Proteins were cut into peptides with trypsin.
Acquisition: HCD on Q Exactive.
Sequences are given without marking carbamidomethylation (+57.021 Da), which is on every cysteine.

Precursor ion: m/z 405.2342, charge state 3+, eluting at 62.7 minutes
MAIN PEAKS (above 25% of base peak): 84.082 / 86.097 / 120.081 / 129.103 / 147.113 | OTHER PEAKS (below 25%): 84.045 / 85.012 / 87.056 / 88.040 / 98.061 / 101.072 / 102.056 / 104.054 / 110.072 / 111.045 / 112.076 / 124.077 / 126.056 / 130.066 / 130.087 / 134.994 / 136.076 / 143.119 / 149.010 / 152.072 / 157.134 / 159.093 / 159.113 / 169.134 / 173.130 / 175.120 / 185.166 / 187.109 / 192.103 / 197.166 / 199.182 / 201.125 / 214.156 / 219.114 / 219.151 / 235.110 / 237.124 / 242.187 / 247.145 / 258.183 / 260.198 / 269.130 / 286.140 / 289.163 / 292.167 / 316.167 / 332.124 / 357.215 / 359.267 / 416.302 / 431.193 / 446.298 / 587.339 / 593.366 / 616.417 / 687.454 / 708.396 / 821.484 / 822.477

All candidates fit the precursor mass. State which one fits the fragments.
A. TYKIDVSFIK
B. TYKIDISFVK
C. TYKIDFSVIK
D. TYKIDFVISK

C, which is TYKIDFSVIK. Number of matched b and y ions: 5 for A, 4 for B, 7 for C and 5 for D.

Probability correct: 0.99
Ions assigned: 86.097 = imm(L/I) | 129.103 = y1-H2O | 120.081 = imm(F) | 84.082 = imm(K-NH3) | 147.113 = y1 | 136.076 = imm(Y) | 130.087 = y1-NH3 | 237.124 = a2 | 260.198 = y2 | 159.113 = internal SV-CO | 446.298 = y4 | 821.484 = y7 | 187.109 = internal SV | 292.167 = internal YK | 242.187 = y2-H2O | 708.396 = y6 | 357.215 = internal KID | 593.366 = y5 | 359.267 = y3 | 235.110 = internal FS | 88.040 = imm(D)